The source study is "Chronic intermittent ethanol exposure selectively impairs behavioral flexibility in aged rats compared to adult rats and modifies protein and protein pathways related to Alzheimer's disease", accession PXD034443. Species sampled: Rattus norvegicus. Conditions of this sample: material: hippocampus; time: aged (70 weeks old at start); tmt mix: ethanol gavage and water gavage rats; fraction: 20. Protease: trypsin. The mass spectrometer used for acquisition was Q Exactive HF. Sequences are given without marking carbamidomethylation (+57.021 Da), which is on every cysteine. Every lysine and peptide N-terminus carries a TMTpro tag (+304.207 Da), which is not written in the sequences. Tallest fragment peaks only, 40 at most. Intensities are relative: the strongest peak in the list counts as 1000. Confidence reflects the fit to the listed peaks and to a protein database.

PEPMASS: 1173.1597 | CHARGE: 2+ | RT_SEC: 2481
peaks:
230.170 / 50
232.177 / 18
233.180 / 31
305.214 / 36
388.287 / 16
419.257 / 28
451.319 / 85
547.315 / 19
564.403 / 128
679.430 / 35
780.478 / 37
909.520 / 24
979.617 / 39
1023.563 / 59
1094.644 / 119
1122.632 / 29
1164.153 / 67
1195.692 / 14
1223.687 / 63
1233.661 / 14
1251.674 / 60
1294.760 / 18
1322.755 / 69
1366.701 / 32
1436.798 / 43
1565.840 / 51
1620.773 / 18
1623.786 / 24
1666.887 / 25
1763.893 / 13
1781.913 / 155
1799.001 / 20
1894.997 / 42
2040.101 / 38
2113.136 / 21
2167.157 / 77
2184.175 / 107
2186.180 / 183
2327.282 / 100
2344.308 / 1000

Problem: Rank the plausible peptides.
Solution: NQKDEVNETDLK
Est. probability: 0.99

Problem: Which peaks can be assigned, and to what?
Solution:
whole tag	305.214
b(1)	419.257
y(1)	451.319
b(2)	547.315
y(2)	564.403
y(3)	679.430
y(4)	780.478
y(5)	909.520
b(3)	979.617
y(6)	1023.563
b(4)	1094.644
y(7)	1122.632
precursor-H2O(2+)	1164.153
a(5)	1195.692
b(5)	1223.687
y(8)-H2O	1233.661
y(8)	1251.674
a(6)	1294.760
b(6)	1322.755
y(9)	1366.701
b(7)	1436.798
b(8)	1565.840
b(9)	1666.887
b(10)-H2O	1763.893
b(10)	1781.913
y(10)	1799.001
b(11)	1894.997

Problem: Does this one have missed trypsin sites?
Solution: 1 (after K3).

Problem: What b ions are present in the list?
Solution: b1, b2, b3, b4, b5, b6, b7, b8, b9, b10 and b11.

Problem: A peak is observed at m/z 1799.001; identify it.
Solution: m/z: 1799.001 | Ion: y(10) | Description: the last 10 residues (KDEVNETDLK), charge 1+

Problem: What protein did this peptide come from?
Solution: Amino acid transporter heavy chain SLC3A2 (Slc3a2, Q794F9), residues 160 to 171.